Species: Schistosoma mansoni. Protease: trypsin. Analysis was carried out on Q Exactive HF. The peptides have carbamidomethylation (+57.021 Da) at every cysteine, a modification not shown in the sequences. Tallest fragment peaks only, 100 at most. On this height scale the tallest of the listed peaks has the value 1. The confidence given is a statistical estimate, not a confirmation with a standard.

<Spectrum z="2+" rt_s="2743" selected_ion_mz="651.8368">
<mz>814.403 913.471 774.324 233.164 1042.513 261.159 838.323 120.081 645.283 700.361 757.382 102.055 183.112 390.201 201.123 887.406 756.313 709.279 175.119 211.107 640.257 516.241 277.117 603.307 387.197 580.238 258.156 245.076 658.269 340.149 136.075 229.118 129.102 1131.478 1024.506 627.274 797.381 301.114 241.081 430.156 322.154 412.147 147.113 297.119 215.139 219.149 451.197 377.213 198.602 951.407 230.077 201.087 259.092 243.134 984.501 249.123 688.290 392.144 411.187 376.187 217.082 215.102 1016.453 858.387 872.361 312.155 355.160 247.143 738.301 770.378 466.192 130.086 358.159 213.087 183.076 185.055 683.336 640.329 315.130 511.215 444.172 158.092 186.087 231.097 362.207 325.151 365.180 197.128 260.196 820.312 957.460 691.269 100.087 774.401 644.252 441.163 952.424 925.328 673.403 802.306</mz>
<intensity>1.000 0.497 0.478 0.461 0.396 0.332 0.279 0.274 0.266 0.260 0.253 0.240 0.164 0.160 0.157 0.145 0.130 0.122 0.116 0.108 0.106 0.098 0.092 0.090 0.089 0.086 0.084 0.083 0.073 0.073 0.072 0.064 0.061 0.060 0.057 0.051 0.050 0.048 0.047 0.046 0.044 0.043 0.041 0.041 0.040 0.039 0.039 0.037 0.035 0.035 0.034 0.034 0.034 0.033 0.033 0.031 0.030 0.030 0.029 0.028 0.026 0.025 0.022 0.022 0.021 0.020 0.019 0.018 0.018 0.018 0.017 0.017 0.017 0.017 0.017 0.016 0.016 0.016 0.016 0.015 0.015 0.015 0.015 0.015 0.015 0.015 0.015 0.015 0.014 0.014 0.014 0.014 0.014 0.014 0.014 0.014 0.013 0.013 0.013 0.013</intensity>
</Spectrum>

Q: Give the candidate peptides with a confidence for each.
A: LFEVGGPPETTR - 99%

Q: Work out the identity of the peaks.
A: 102.055 Imm-E, 120.081 Imm-F, 158.092 y1-NH3, 175.119 y1, 213.087 internal ET-H2O, 231.097 internal ET, 233.164 a2, 249.123 internal FE-CO, 258.156 y2-H2O, 261.159 b2, 277.117 internal FE, 362.207 a3, 376.187 internal FEV, 377.213 y3, 390.201 b3, 603.307 b6, 683.336 y6-NH3, 700.361 b7, 757.382 y7, 797.381 y8-NH3, 814.403 y8, 913.471 y9, 1024.506 y10-H2O, 1042.513 y10
Looks chimeric with: EVEANDVDEIEEEEM(ox)R (3+), giving 229.118 b2, 322.154 y2, 358.159 b3, 451.197 y3, 580.238 y4, 658.269 b6, 709.279 y5, 838.323 y6, 872.361 b8, 951.407 y7